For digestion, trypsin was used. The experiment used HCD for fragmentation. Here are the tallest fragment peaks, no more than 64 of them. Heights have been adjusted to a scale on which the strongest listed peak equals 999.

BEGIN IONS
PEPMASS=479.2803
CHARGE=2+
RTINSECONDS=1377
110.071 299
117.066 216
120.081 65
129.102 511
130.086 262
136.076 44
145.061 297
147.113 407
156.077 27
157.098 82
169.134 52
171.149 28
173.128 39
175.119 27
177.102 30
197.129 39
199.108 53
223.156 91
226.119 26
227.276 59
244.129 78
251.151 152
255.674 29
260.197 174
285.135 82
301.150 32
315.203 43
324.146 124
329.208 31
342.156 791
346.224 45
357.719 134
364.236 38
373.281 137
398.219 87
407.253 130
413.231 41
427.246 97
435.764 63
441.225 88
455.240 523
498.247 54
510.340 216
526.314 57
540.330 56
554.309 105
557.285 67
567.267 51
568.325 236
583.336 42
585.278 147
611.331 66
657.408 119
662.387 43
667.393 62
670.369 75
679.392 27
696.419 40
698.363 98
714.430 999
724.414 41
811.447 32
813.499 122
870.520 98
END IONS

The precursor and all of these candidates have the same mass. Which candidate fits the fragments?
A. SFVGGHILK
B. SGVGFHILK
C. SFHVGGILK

B, which is SGVGFHILK.

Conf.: near certain
Peak assignments: 110.071 H immonium, 117.066 a2, 120.081 F immonium, 129.102 y1-H2O, 130.086 y1-NH3, 145.061 b2, 147.113 y1, 157.098 GV internal, 223.156 HI-CO internal, 226.119 b3-H2O, 244.129 b3, 251.151 HI internal, 255.674 y4++, 260.197 y2, 285.135 FH internal, 301.150 b4, 329.208 y5++, 342.156 GFH internal, 357.719 y6++, 364.236 HIL internal, 373.281 y3, 398.219 FHI internal, 407.253 y7++, 427.246 y8-NH3++, 435.764 y8++, 441.225 VGFH internal, 455.240 GFHI internal, 510.340 y4, 557.285 a6, 567.267 b6-H2O, 585.278 b6, 657.408 y5, 670.369 a7, 698.363 b7, 714.430 y6, 811.447 b8, 813.499 y7, 870.520 y8